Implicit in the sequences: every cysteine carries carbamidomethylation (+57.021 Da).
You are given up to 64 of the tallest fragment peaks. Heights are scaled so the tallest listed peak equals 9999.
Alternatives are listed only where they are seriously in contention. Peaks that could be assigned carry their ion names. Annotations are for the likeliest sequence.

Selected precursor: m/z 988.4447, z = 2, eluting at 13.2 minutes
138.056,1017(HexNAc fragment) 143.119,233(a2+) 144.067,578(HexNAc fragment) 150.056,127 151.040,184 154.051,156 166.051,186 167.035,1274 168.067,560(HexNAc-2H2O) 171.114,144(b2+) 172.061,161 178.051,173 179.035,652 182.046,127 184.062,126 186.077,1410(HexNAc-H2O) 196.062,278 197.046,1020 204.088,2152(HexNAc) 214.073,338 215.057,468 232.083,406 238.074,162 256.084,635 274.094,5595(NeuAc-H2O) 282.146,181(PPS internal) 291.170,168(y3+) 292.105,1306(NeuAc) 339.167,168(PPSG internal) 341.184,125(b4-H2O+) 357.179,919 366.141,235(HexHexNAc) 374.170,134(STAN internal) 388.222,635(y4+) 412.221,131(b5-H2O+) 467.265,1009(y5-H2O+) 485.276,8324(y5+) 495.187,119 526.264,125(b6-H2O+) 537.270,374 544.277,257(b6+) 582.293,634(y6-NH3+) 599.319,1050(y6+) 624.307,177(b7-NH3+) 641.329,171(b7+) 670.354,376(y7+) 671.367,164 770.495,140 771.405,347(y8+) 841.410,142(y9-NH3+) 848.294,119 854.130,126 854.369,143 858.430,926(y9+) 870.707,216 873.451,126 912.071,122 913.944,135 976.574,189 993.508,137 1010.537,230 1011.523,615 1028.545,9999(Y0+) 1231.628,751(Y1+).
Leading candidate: AVSTANPPSGK with O-linked sugar of composition HexNAc1Hex1NeuAc2 (+947.323 Da) (unlocalised) (prob. 90%)

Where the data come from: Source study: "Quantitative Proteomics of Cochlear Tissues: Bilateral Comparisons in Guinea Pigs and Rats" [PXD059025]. The study's record names Rattus norvegicus and Cavia porcellus. Recorded for this sample: run type: fraction series; material: cochlea (whole tissue); health: healthy; extract: SDS-PAGE in-gel trypsin digest; fraction: gel slice 4. Digestion protease: trypsin. MS2 spectra: HCD, acquired on Q Exactive.